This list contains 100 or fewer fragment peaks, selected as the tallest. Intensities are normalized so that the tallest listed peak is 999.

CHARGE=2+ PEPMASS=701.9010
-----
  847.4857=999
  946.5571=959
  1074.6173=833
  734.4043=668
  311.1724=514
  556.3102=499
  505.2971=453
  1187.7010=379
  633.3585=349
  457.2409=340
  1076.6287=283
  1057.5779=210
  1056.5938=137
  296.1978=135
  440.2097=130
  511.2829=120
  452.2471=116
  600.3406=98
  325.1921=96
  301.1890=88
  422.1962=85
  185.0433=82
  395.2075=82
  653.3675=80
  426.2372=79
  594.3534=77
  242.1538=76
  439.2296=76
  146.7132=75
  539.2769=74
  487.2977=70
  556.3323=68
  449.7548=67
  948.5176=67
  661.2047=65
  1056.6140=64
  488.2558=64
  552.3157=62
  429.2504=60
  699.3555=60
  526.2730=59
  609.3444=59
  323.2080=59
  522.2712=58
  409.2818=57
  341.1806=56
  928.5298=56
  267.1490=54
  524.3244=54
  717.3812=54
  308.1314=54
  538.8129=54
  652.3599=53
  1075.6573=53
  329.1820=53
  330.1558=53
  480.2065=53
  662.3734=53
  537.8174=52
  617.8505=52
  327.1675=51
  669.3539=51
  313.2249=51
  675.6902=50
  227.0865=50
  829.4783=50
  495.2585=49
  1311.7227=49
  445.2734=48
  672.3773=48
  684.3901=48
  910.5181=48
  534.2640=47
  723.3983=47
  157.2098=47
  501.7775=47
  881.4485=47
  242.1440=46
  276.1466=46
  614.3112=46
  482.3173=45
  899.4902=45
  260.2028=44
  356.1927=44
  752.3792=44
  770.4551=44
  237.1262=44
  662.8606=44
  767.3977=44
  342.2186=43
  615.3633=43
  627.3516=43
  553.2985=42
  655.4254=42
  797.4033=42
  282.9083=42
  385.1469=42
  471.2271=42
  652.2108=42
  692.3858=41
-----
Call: (cam)-GTIQVITQGTSLK
Est. probability: 0.45
Competing matches: n/a
Precursor neutral mass: 1401.787 Da
Explained peaks: {"y5": 505.2971, "y6": 633.3585, "y7": 734.4043, "y8": 847.4857, "y9": 946.5571, "y10": 1074.6173, "y10^2+": 537.8174, "y11": 1187.7010, "y11^2+": 594.3534, "b3": 329.1820, "b4": 457.2409, "b5": 556.3102, "y7-NH3": 717.3812, "y8-H2O": 829.4783, "y10-H2O": 1056.6140, "b3-H2O": 311.1724, "b4-H2O": 439.2296, "b4-NH3": 440.2097, "a3": 301.1890}

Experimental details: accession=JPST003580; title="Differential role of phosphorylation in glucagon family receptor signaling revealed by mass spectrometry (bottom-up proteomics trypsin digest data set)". The sample under study is from Homo sapiens. The sample: strain: FreeStyle 293-F; material: cells; treatment: vehicle (DMSO); time: 10 min. The protein sample was treated with trypsin for digestion.